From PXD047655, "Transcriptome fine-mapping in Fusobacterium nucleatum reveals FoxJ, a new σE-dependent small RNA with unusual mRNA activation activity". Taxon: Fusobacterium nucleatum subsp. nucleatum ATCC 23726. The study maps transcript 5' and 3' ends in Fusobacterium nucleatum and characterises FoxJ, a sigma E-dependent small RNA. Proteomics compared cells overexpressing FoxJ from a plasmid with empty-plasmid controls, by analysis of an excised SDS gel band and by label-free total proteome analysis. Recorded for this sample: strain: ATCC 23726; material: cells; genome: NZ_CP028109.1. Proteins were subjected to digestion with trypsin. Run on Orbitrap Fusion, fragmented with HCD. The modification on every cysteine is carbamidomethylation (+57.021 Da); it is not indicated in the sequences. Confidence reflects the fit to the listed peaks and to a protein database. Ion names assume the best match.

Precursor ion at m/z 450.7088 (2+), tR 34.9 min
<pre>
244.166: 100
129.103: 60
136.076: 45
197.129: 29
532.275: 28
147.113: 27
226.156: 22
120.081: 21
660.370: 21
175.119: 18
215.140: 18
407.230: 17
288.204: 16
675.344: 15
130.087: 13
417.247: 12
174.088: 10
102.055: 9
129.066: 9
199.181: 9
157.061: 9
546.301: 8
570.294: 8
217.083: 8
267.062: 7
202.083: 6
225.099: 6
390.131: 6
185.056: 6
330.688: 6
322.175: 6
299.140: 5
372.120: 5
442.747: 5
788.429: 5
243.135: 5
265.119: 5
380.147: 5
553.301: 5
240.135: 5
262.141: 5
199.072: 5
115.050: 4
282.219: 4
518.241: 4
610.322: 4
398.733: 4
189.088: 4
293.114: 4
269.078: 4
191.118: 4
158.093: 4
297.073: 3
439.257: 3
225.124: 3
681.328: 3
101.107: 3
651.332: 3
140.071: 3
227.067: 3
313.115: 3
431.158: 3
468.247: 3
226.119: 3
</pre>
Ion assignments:
m/z 101.107: imm(K)
m/z 102.055: imm(E)
m/z 129.103: y1-H2O
m/z 130.087: y1-NH3
m/z 136.076: imm(Y)
m/z 147.113: y1
m/z 174.088: a2
m/z 185.056: b2-NH3
m/z 202.083: b2
m/z 226.156: y2-H2O
m/z 244.166: y2
m/z 313.115: b3-H2O
m/z 380.147: SEY internal
m/z 407.230: y3
m/z 570.294: y4
m/z 681.328: y5-H2O
Best hit: NSEYYPK - 0.99
Modifications: none; Chemical formula: C41H57N9O14; Monoisotopic mass: 899.4025 Da; Mass error: +0.6 ppm; Matched intensity: 48%; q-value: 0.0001; From protein: 2,3-bisphosphoglycerate-dependent phosphoglycerate mutase (gpmA, Q8RFG9); Residues: 126-132; Species: Fusobacterium nucleatum